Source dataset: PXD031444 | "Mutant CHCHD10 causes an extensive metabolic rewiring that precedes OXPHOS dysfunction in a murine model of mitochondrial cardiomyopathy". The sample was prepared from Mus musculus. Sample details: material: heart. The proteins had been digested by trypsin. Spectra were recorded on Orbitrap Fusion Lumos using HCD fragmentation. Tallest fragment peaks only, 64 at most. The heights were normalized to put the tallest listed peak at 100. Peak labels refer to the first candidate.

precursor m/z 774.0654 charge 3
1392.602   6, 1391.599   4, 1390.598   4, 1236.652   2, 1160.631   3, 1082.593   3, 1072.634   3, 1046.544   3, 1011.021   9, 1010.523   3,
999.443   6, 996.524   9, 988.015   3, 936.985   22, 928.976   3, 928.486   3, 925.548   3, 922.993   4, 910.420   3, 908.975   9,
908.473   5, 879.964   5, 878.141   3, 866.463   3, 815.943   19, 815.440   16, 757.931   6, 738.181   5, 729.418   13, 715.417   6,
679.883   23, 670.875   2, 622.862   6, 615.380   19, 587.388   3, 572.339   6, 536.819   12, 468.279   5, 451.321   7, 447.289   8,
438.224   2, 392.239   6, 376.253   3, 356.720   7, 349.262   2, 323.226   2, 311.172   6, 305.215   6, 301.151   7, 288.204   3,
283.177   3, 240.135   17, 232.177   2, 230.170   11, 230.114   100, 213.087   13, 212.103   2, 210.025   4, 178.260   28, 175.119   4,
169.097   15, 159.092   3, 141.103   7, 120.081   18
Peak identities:
mz,ion
230.114,y(2)
301.151,y(3)
468.279,b(1)
1072.634,b(4)
536.819,b(4)^2+
572.339,b(5)^2+
622.862,b(6)^2+
679.883,b(7)^2+
729.418,b(8)^2+
757.931,b(9)^2+
815.440,b(10)^2+
879.964,b(11)^2+
908.473,b(12)^2+
936.985,b(13)^2+
1010.523,b(14)^2+
212.103,y(2)-H2O
213.087,y(2)-NH3
670.875,b(7)-H2O^2+
141.103,internal AP-CO
169.097,internal AP
120.081,immonium F
305.215,whole tag
815.943,b(10)^2+ iso1
908.975,b(12)^2+ iso1
Best match: (tmtpro)-YGK(tmtpro)DATNVGDEGGFAPN
ID confidence: 0.99
Competing matches: none in contention
Elemental formula: C89[13C]14H156N22[15N]4O34 | Matched intensity: 59% | Bonds covered: 13 of 16 | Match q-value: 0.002 | Measured neutral mass: 2319.174 Da | Cleavage: one end was not made by the enzyme | Order not fixed by the main ion series: G2-D4, P16-N17